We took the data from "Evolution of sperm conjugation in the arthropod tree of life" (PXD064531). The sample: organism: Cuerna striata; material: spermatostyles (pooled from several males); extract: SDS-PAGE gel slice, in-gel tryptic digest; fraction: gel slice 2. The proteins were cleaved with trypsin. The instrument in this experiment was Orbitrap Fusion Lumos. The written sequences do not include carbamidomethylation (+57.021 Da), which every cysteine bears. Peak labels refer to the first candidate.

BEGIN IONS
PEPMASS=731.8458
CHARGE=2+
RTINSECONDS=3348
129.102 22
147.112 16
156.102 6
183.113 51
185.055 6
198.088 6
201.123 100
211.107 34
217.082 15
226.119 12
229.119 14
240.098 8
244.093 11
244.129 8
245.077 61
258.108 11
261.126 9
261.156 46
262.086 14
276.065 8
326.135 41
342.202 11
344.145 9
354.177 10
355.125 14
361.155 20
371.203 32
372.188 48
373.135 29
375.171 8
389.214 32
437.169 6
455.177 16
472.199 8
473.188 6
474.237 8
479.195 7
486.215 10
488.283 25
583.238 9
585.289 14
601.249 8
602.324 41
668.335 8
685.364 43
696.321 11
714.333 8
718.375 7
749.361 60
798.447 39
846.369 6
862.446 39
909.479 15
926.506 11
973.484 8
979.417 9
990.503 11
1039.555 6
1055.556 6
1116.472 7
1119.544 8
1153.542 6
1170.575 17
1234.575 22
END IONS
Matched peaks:
147.112,y1 +K
261.156,y2 +N
389.214,y3 +Q
488.283,y4 +V
602.324,y5 +N
749.361,y6 +M[Oxidation]
862.446,y7 +I
990.503,y8 +Q
1119.544,y9 +E
1234.575,y10 +D
229.119,b2 +EV
344.145,b3 +D
473.188,b4 +E
601.249,b5 +Q
714.333,b6 +I
129.102,y1-H2O
244.129,y2-NH3
371.203,y3-H2O
372.188,y3-NH3
685.364,y6-CH4SO
798.447,y7-CH4SO
926.506,y8-CH4SO
973.484,y8-NH3
1170.575,y10-CH4SO
211.107,b2-H2O
326.135,b3-H2O
455.177,b4-H2O
583.238,b5-H2O
696.321,b6-H2O
201.123,a2
217.082,internal DE-CO
240.098,internal EQ-H2O
245.077,internal DE
258.108,internal EQ
261.126,internal IM[Oxidation]
262.086,internal M[Oxidation]N
355.125,internal DEQ-H2O
361.155,internal M[Oxidation]NV
373.135,internal DEQ
375.171,internal IM[Oxidation]N
474.237,internal IM[Oxidation]NV
Match: EVDEQIM[Oxidation]NVQNK (confidence 0.99)
Molecular formula: C59H99N17O24S | Calculated mass: 1461.6770 Da | Mass error: +0.1 ppm | Intensity explained: 81% | Observed mass: 1461.677 Da | Order not fixed by the main ion series: E1-V2